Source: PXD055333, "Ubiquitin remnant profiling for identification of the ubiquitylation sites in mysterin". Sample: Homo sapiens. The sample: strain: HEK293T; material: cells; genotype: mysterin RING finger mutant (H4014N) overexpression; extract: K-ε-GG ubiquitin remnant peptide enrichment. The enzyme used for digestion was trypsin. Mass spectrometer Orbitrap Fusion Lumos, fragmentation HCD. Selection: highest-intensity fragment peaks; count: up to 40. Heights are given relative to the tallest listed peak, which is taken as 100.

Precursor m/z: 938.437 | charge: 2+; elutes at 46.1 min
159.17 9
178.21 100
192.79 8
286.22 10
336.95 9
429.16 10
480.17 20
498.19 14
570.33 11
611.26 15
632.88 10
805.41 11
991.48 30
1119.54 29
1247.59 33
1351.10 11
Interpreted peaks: y6 805.41, y8 991.48, y9 1119.54, y10 1247.59, b4 429.16, b5-H2O 498.19, b6-H2O 611.26
Peptide: [-17.0265]-QDTTSIQQGETASK[+114.0429]ER, 0.90
PTMs: cyclisation to pyroglutamate on the N-terminus and a diglycine remnant of ubiquitin on K14 | Formula: C74H122N24O33 | Monoisotopic mass: 1874.8606 Da | Share of listed intensity explained: 43% | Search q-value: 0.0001 | Source protein: CMP-sialic acid transporter (SLC35A1, P78382) | Protein's organism: Homo sapiens | Order not shown by the fragments: Q1-T4, S5-I6, G9-E10, T11-R16